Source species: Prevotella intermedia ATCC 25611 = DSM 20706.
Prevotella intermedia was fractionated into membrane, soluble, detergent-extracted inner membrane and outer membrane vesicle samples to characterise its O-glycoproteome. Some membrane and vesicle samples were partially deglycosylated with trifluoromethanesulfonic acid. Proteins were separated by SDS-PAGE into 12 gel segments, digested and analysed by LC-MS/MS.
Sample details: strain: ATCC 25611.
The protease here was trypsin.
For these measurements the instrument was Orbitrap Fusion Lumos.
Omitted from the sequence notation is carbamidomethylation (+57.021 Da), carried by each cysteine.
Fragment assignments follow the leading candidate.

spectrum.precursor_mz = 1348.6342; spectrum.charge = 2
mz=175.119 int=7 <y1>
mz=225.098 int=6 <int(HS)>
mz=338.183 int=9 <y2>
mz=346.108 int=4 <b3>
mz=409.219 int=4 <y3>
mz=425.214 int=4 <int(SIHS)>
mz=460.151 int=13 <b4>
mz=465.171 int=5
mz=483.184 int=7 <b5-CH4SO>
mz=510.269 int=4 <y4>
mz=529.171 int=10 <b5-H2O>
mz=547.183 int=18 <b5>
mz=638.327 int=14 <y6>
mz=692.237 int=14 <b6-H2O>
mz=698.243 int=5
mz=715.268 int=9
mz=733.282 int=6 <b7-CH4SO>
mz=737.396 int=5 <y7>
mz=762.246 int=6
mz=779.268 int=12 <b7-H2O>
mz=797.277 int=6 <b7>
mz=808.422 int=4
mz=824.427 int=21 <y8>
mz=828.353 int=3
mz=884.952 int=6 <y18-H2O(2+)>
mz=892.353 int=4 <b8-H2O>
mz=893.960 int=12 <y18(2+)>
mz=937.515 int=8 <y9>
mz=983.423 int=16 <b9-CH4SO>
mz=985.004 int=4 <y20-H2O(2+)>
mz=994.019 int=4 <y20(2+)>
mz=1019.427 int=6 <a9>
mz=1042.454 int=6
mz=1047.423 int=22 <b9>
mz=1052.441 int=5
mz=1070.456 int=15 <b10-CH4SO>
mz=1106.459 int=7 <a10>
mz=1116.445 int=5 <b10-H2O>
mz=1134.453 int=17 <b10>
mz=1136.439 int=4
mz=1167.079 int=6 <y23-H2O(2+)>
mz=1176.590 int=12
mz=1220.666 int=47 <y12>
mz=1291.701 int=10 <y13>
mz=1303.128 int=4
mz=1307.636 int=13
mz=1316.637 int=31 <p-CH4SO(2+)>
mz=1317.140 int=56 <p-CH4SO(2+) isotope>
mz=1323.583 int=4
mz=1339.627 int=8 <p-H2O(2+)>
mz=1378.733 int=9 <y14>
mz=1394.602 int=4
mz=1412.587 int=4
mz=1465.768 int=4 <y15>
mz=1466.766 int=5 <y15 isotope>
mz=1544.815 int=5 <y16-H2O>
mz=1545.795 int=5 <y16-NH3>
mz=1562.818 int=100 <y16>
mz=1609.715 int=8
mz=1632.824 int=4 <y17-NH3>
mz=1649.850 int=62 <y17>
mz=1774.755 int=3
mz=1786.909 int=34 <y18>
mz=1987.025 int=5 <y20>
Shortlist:
  [Delta:H(2)C(2)]-M[Oxidation]GDNSYSIHSPSSAPSVISVGATAYR - 90%
PTMs: an acetaldehyde adduct on the N-terminus and oxidation on M1
Calculated mass: 2695.2548 Da
Share of listed intensity explained: 87%
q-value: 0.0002
Precursor neutral mass: 2695.254 Da